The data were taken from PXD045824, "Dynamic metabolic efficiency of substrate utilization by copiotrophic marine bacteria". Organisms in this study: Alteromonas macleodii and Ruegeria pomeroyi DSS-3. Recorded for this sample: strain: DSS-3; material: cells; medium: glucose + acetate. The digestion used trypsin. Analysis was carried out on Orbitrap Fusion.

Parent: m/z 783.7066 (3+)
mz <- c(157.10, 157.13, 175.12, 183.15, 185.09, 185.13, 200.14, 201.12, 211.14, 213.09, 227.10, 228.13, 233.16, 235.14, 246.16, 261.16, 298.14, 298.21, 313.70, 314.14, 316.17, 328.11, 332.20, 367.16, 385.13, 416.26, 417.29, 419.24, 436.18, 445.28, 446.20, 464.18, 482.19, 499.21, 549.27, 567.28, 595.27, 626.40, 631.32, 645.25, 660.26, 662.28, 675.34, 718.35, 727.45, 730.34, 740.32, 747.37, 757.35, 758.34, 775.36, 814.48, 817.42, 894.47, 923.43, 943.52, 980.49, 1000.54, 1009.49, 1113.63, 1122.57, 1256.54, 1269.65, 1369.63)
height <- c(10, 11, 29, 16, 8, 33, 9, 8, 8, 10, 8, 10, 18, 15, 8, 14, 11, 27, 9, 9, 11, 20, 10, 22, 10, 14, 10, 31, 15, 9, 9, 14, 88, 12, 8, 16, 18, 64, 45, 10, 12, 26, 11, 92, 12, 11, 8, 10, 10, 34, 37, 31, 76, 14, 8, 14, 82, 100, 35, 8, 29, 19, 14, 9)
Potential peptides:
1) SPEANYLPGPDDIYVSPDMIR 99%
Error: -0.6 ppm; Backbone bonds with an ion: 11 of 20; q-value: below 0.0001; Protein's organism: Ruegeria pomeroyi; Residues whose order the peaks leave open: S1-P2, E3-N5, P8-D12, P17-D18, M19-I20
Peak annotations:
175.12,y1
419.24,y3
631.32,y5
316.17,y5 2+
718.35,y6
817.42,y7
980.49,y8
185.09,b2
499.21,b5
662.28,b6
775.36,b7
1256.54,b12
1369.63,b13
1009.49,y18-H2O 2+
367.16,b4-H2O
482.19,b5-NH3
645.25,b6-NH3
757.35,b7-H2O
758.34,b7-NH3
157.10,a2
747.37,a7
183.15,LP-CO internal
211.14,LP internal
213.09,PD internal
227.10,PE internal
298.14,PEA internal
328.11,PDD internal
595.27,PGPDDI internal
Likely interfering peptide: VGGNYGEVFAQNIGESTPIGLAR (3+), giving y2 246.16, y6 626.40, y7 727.45, y8 814.48, b9 923.43, y9 943.52, y10 1000.54, y11 1113.63